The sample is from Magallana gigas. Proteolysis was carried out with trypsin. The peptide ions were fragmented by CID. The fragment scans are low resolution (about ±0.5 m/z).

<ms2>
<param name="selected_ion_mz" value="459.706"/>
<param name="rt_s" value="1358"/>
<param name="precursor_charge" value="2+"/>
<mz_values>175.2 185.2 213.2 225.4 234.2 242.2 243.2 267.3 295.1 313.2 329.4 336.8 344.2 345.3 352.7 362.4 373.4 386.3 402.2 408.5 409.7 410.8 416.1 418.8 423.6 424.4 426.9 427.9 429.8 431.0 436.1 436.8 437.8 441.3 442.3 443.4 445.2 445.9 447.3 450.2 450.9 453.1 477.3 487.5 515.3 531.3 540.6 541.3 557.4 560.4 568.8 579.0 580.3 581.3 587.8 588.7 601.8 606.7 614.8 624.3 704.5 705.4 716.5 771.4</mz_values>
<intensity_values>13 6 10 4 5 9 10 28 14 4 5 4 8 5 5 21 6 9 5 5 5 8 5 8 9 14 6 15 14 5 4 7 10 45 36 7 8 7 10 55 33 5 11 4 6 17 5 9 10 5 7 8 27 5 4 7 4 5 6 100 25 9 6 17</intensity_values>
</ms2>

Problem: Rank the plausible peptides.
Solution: FFM(ox)DQSK, probability 98%

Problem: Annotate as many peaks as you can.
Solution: 234.2 (y2), 267.3 (a2), 295.1 (b2), 362.4 (y3), 386.3 (y6++), 450.9 (parent-H2O++), 477.3 (y4), 624.3 (y5), 771.4 (y6)

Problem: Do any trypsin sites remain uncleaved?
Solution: Count: 0.